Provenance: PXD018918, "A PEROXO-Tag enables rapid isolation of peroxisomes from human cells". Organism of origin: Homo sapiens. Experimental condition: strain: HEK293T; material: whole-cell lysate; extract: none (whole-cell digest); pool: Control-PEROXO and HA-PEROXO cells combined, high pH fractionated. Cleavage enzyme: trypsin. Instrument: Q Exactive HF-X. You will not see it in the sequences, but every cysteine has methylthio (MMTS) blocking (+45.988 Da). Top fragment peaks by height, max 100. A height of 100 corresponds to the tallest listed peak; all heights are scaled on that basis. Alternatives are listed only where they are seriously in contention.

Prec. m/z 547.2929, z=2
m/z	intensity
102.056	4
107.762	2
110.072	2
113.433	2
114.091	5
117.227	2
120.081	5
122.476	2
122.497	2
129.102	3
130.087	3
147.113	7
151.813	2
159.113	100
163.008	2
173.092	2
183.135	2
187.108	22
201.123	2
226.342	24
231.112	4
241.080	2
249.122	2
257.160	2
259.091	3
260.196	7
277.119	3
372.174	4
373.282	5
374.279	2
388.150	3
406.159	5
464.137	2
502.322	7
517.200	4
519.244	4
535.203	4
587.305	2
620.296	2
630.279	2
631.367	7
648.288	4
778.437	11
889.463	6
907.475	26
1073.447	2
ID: SVEFEELLK
ID confidence: secure, 99%
Competing matches: n/a
PTMs: none
Calculated monoisotopic mass: 1092.5703 Da
Intensity explained: 76%
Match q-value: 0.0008
Source protein: Splicing factor 3A subunit 3 (SF3A3, Q12874)
Position in protein: 107-115
Organism: Homo sapiens
Specificity: one end was not made by the enzyme
Order taken from the database: S1-V2
Explained peaks: 102.056 -> imm E | 120.081 -> imm F | 129.102 -> y1-H2O | 130.087 -> y1-NH3 | 147.113 -> y1 | 159.113 -> a2 | 187.108 -> b2 | 241.080 -> internal EE-H2O | 249.122 -> internal EF-CO | 259.091 -> internal EE | 260.196 -> y2 | 277.119 -> internal EF | 372.174 -> internal EEL | 373.282 -> y3 | 388.150 -> internal EFE-H2O | 406.159 -> internal EFE | 502.322 -> y4 | 519.244 -> internal FEEL | 535.203 -> internal EFEE | 631.367 -> y5 | 778.437 -> y6 | 889.463 -> y7-H2O | 907.475 -> y7